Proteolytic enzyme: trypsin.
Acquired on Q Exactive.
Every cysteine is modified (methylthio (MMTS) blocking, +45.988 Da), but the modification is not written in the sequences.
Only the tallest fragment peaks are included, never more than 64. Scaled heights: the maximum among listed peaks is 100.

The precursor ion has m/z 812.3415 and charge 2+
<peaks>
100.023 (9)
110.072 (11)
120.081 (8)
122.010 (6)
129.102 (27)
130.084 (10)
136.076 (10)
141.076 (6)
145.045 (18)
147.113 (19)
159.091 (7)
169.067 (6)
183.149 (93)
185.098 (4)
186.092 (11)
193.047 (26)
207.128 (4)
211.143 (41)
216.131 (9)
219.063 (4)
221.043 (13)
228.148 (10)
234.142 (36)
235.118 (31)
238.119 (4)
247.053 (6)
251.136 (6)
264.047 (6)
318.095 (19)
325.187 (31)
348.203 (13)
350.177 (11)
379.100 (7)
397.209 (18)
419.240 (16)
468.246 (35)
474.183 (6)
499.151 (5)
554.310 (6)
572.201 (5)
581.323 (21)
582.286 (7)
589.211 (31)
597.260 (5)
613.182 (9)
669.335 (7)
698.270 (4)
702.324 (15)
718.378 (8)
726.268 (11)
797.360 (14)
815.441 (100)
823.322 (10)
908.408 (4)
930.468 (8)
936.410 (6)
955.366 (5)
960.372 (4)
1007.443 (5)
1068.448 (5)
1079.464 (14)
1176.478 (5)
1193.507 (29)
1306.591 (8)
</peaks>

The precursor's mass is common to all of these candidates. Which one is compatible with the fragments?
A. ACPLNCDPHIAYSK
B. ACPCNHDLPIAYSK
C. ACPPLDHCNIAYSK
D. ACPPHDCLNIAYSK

Best fit: A

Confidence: almost certain, 99%
Annotated peaks:
110.07	imm H
129.10	y1-H2O
130.08	y1-NH3
136.08	imm Y
147.11	y1
183.15	int. PL-CO
193.05	a2
211.14	int. PL
216.13	y2-H2O
221.04	b2
234.14	y2
235.12	int. PH
264.05	int. NC
318.10	b3
325.19	int. PLN
348.20	int. PHI
397.21	y3
419.24	int. PHIA
468.25	y4
474.18	int. CPLN
581.32	y5
589.21	int. PLNCD
597.26	y10^2
669.34	int. PHIAYS
702.32	y12^2
718.38	y6
815.44	y7
930.47	y8
1079.46	y9
1176.48	y10-NH3
1193.51	y10
1306.59	y11